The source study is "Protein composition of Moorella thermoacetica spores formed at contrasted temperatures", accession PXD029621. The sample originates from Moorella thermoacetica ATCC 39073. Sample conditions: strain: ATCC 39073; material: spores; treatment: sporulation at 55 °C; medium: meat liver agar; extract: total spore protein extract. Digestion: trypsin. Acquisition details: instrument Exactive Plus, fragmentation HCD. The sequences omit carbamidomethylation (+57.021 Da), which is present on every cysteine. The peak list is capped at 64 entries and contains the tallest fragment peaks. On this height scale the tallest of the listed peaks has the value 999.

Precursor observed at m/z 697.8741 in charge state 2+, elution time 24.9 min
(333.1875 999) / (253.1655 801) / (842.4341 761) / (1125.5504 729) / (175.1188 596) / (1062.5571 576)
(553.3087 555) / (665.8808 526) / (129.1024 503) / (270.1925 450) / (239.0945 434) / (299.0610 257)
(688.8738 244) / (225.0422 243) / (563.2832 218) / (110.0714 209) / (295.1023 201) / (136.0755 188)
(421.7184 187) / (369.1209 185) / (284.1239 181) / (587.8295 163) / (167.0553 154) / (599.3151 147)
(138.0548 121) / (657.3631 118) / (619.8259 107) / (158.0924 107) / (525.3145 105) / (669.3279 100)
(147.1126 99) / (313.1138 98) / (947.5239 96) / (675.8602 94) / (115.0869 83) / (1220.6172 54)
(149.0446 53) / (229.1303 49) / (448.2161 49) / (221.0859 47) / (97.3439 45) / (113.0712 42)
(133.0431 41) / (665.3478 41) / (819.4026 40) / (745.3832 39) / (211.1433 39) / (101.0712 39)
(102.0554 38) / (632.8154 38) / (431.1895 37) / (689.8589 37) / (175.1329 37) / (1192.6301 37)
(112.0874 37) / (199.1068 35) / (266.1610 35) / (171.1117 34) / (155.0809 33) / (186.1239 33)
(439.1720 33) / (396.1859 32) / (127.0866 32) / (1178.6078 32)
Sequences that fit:
* LRPGEPPTVDSAR [99%]
Modified residues: none
Monoisotopic mass: 1393.7314 Da
Error: +1.6 ppm
Explained intensity: 60%
Backbone bonds with an ion: 6 of 12
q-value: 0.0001
Marked peaks:
102.0554 → imm. E
112.0874 → imm. R-NH3
127.0866 → internal-PG-CO
155.0809 → internal-PG
158.0924 → y1-NH3
171.1117 → internal-PT-CO
175.1188 → y1
199.1068 → internal-PT
229.1303 → y2-NH3
253.1655 → b2-NH3
270.1925 → b2
284.1239 → internal-PGE
333.1875 → y3
421.7184 → y8^2
431.1895 → y4-NH3
448.2161 → y4
525.3145 → a5
553.3087 → b5
563.2832 → y11^2
632.8154 → y12-NH3^2
688.8738 → precursor-H2O^2
745.3832 → y7
842.4341 → y8
947.5239 → b9
1062.5571 → b10
1125.5504 → y11
1192.6301 → a12
1220.6172 → b12